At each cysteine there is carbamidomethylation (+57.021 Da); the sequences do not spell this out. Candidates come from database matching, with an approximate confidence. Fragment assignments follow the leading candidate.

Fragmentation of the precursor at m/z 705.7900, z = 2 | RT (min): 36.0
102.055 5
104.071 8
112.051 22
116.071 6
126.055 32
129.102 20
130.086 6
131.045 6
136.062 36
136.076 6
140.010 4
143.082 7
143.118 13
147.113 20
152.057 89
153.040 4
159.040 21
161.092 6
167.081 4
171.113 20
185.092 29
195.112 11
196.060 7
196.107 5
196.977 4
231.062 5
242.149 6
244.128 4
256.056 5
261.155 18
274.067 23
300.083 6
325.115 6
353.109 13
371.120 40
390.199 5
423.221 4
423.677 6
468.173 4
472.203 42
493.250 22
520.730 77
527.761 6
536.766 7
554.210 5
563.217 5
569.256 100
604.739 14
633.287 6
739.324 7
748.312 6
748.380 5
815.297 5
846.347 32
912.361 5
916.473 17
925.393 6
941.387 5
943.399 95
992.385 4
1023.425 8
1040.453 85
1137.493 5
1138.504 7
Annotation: 147.113 -> y1+; 261.155 -> y2+; 390.199 -> y3+; 846.347 -> y7+; 423.677 -> y7++; 943.399 -> y8+; 472.203 -> y8++; 1040.453 -> y9+; 520.730 -> y9++; 569.256 -> y10++; 159.040 -> b1+; 274.067 -> b2+; 371.120 -> b3+; 468.173 -> b4+; 129.102 -> y1-H2O+; 130.086 -> y1-NH3+; 244.128 -> y2-NH3+; 925.393 -> y8-H2O+; 1023.425 -> y9-NH3+; 256.056 -> b2-H2O+; 353.109 -> b3-H2O+; 131.045 -> a1+; 195.112 -> int. PP; 231.062 -> int. DD; 554.210 -> int. PPEDD; 633.287 -> int. PPPPED; 102.055 -> immonium E
Sequence: [+43.0058]-DDPPPPEDDENK (99%)
Calculated monoisotopic mass: 1409.5583 Da
Mass error: +5.1 ppm
Intensity explained: 60%
Bonds covered: 8 of 11
Protein match: S-phase kinase-associated protein 1 (SKP1, P63208)
Protein positions: 67-78
Neutral mass: 1409.565 Da
Order taken from the database: P6-D9

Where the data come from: Species: Homo sapiens. Recorded for this sample: method: Q Exactive. Digestion enzyme: trypsin. Fragmentation | HCD.